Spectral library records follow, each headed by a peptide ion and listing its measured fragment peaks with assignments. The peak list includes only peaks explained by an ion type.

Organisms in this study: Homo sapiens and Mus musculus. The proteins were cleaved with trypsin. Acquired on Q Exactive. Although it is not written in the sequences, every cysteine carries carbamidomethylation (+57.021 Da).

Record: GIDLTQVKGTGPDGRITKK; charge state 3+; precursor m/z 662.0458
pic 143.118 intensité 100 = a(2)+
pic 147.113 intensité 11 = y(1)+
pic 171.113 intensité 41 = b(2)+
pic 200.140 intensité 11 = internal QV-CO
pic 201.123 intensité 10 = internal ID-CO
pic 216.098 intensité 5 = internal GTG
pic 228.134 intensité 14 = internal QV
pic 229.117 intensité 9 = internal ID
pic 230.113 intensité 9 = internal TQ
pic 286.139 intensité 45 = b(3)+
pic 329.183 intensité 5 = internal TQV
pic 351.734 intensité 17 = y(6)++
pic 371.226 intensité 7 = a(4)+
pic 399.225 intensité 6 = b(4)+
pic 482.262 intensité 9 = b(5)-H2O+
pic 527.280 intensité 7 = b(11)-NH3++
pic 565.317 intensité 10 = y(11)++
pic 566.998 intensité 8 = y(16)+++
pic 605.342 intensité 14 = y(17)+++
pic 629.368 intensité 23 = y(12)++
pic 656.043 intensité 5 = p-H2O+++
pic 656.374 intensité 14 = p-NH3+++
pic 678.903 intensité 17 = y(13)++
pic 702.464 intensité 12 = y(6)+
pic 733.918 intensité 5 = y(14)-H2O++
pic 734.422 intensité 9 = y(14)-NH3++
pic 742.936 intensité 11 = y(14)++
pic 743.433 intensité 13 = y(14)++ iso1
pic 793.455 intensité 34 = y(15)++
pic 849.994 intensité 23 = y(16)++
pic 898.504 intensité 8 = y(17)-H2O++
pic 899.010 intensité 11 = y(17)-NH3++
pic 907.510 intensité 47 = y(17)++
pic 919.512 intensité 7 = b(18)++
pic 1129.630 intensité 14 = y(11)+
Match confidence: firm

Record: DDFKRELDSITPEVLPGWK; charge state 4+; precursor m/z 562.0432
pic 155.081 intensité 8 = internal PG
pic 159.091 intensité 27 = immonium W
pic 171.112 intensité 3 = internal TP-CO
pic 173.128 intensité 6 = internal SI-CO
pic 185.165 intensité 5 = internal VL-CO
pic 199.107 intensité 13 = internal TP
pic 201.123 intensité 3 = internal SI
pic 203.065 intensité 2 = a(2)+
pic 213.160 intensité 2 = internal VL
pic 227.101 intensité 27 = internal PE
pic 231.060 intensité 4 = b(2)+
pic 244.135 intensité 20 = y(4)++
pic 316.164 intensité 2 = y(2)-NH3+
pic 326.170 intensité 12 = internal PEV
pic 328.146 intensité 4 = internal TPE
pic 333.191 intensité 9 = y(2)+
pic 341.158 intensité 13 = internal PGW
pic 378.131 intensité 2 = b(3)+
pic 390.211 intensité 13 = y(3)+
pic 454.253 intensité 4 = y(8)-H2O++
pic 463.259 intensité 13 = y(8)++
pic 469.251 intensité 3 = y(4)-H2O+
pic 487.264 intensité 100 = y(4)+
pic 510.241 intensité 4 = b(8)++
pic 544.754 intensité 3 = b(9)-H2O++
pic 545.252 intensité 3 = b(9)-H2O++ iso1
pic 553.753 intensité 11 = b(9)++
pic 600.347 intensité 17 = y(5)+
pic 610.304 intensité 6 = b(10)++
pic 610.801 intensité 7 = b(10)++ iso1
pic 638.325 intensité 3 = b(17)+++
pic 651.818 intensité 16 = b(11)-H2O++
pic 660.823 intensité 15 = b(11)++
pic 699.416 intensité 16 = y(6)+
pic 709.349 intensité 5 = b(12)++
pic 764.869 intensité 4 = b(13)-H2O++
pic 765.367 intensité 4 = b(13)-H2O++ iso1
pic 773.869 intensité 21 = b(13)++
pic 823.403 intensité 3 = b(14)++
pic 828.458 intensité 7 = y(7)+
pic 904.456 intensité 3 = b(7)+
pic 925.508 intensité 9 = y(8)+
pic 1089.488 intensité 3 = b(9)-NH3+
pic 1106.514 intensité 4 = b(9)+
pic 1219.596 intensité 7 = b(10)+
pic 1302.624 intensité 7 = b(11)-H2O+
Match confidence: firm

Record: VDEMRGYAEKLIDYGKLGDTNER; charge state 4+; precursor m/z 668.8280
pic 215.102 intensité 16 = b(2)+
pic 466.742 intensité 19 = y(8)++
pic 519.249 intensité 35 = y(4)+
pic 541.289 intensité 11 = y(14)+++
pic 576.786 intensité 52 = y(10)++
pic 634.289 intensité 48 = y(5)+
pic 637.818 intensité 17 = b(11)-H2O++
pic 646.822 intensité 45 = b(11)++
pic 690.843 intensité 61 = y(12)++
pic 691.291 intensité 100 = y(6)+
pic 747.381 intensité 42 = y(13)++
pic 760.872 intensité 24 = b(13)++
pic 804.382 intensité 84 = y(7)+
pic 811.430 intensité 11 = y(14)++
pic 851.370 intensité 13 = b(7)+
pic 858.418 intensité 37 = y(22)+++
pic 922.414 intensité 19 = b(8)+
pic 932.484 intensité 17 = y(8)+
pic 934.964 intensité 16 = b(16)++
pic 989.508 intensité 15 = y(9)+
pic 1051.449 intensité 51 = b(9)+
pic 1119.522 intensité 10 = b(20)-NH3++
pic 1152.576 intensité 16 = y(10)+
pic 1179.550 intensité 16 = b(10)+
pic 1267.582 intensité 12 = y(11)+
Match confidence: firm

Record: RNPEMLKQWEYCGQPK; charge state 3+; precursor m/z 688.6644
pic 244.165 intensité 90 = y(2)+
pic 271.150 intensité 22 = b(2)+
pic 371.195 intensité 21 = b(6)++
pic 490.759 intensité 21 = b(8)-NH3++
pic 497.251 intensité 32 = b(4)+
pic 499.270 intensité 28 = b(8)++
pic 589.265 intensité 36 = y(5)+
pic 628.286 intensité 59 = b(5)+
pic 713.376 intensité 26 = a(6)+
pic 741.370 intensité 100 = b(6)+
pic 752.339 intensité 39 = y(6)+
pic 869.466 intensité 73 = b(7)+
pic 881.384 intensité 39 = y(7)+
pic 1067.457 intensité 49 = y(8)+
pic 1195.524 intensité 23 = y(9)+
Match confidence: firm